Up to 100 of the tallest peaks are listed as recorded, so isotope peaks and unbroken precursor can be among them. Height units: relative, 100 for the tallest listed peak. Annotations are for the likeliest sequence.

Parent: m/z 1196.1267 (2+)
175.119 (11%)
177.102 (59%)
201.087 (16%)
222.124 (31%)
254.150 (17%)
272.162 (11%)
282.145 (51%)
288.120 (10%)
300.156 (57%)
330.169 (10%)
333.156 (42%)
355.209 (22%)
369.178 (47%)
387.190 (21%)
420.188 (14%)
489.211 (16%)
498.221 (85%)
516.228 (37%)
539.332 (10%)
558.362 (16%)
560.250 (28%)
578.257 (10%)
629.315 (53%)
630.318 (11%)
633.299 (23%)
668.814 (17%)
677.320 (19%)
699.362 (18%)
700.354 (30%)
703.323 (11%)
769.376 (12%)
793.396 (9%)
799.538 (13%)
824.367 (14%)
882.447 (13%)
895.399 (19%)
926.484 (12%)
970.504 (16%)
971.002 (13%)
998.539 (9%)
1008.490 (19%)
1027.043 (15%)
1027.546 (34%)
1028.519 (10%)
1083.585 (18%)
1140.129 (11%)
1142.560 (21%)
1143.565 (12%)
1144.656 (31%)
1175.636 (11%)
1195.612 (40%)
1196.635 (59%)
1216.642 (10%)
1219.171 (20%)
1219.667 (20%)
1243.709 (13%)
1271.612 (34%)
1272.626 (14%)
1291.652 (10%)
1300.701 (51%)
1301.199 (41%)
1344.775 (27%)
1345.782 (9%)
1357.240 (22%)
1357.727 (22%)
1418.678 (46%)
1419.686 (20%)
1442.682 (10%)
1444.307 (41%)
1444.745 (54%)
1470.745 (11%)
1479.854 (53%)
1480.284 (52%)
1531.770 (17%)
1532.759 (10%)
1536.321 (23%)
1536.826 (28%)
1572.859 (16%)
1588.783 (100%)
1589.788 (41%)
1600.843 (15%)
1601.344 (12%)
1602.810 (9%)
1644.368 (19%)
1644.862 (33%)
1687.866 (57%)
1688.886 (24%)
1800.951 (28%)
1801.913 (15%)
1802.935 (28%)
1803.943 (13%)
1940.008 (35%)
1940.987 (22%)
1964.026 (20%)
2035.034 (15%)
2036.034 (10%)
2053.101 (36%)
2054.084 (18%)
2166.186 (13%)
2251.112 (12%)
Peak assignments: 355.209 y_3, 539.332 y_5, 699.362 y_6, 926.484 y_8, 1027.546 y_9, 1142.560 y_10, 1271.612 y_11, 1418.678 y_12, 1531.770 y_13, 1588.783 y_14, 1687.866 y_15, 1800.951 y_16, 1964.026 y_17, 2035.034 y_18, 489.211 internal TNLC(+57.02), 1143.565 y_10 isotope, 1272.626 y_11 isotope, 1419.686 y_12 isotope, 1589.788 y_14 isotope, 2036.034 y_18 isotope
Proposed sequence: AREAYLVGLFEDTNLC(+57.02)AIHAK - 0.90
Calculated monoisotopic mass: 2390.2053 Da
Precursor mass error: +14.0 ppm
Bond coverage: 14 of 20
Peptide ends: one end was not made by the enzyme
Order not shown by the fragments: A1-E3, N14-L15, A17-I18, H19-K21

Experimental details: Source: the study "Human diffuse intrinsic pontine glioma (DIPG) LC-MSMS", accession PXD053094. Species of origin: Homo sapiens. Sample details: material: anti-Flag immunoprecipitate from whole-cell lysate; extract: Flag affinity pull-down, SDS-PAGE gel bands. Digested with trypsin. Recorded with HCD fragmentation (instrument: Q Exactive HF).